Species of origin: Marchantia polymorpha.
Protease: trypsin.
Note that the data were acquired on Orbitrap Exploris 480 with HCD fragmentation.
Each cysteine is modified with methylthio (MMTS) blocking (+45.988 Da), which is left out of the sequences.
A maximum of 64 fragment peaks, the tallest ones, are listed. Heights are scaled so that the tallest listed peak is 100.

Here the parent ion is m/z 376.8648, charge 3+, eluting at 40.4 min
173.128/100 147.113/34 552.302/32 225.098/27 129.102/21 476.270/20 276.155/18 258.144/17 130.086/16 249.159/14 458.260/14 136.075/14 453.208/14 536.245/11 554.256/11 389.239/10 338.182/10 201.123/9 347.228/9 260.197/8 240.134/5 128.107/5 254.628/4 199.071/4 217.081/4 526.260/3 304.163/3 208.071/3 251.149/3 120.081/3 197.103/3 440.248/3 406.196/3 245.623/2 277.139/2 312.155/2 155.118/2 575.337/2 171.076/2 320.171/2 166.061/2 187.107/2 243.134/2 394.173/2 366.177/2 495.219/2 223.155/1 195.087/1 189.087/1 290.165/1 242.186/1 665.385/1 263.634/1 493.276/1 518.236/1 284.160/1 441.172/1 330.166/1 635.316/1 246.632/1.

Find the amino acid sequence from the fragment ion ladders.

A precursor at m/z 376.8648 with charge 3+ means a neutral mass of 1127.573 Da.

Take water plus a proton (19.018) as the start and read the y series from the C-terminus:
y1 147.113: +128.095 = K
y2 260.197: +113.084 = L/I
y3 347.228: +87.031 = S
y4 476.270: +129.042 = E
y5 575.337: +99.067 = V
Difference between MH+ and the last y ion: 553.24 = a stretch of undetermined residues

b series, read from the N-terminus, starting from a proton (1.007):
b2 225.098: +224.091 = a gap, perhaps H + S
b3 338.182: +113.084 = L/I
b4 453.208: +115.026 = D
b5 554.256: +101.048 = T

The steps fix (224.091 Da)LDTVESLK, where a mass stands for residues that they leave open. L is written for L/I.

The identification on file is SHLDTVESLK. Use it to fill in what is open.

224.091: SH, 224.091 by calculation
Peptide mass: 1127.582 Da (calculated).

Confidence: strong
Peak labels: y1-H2O at 129.102; y1-NH3 at 130.086; y1 at 147.113; a2 at 197.103; b2 at 225.098; y2-H2O at 242.186; y2 at 260.197; int. LDT-H2O at 312.155; b3-H2O at 320.171; int. LDT at 330.166; b3 at 338.182; y3 at 347.228; int. HLD at 366.177; b4 at 453.208; y4-H2O at 458.260; y4 at 476.270; a5 at 526.260; b5-H2O at 536.245; b5 at 554.256; y5 at 575.337; b6-H2O at 635.316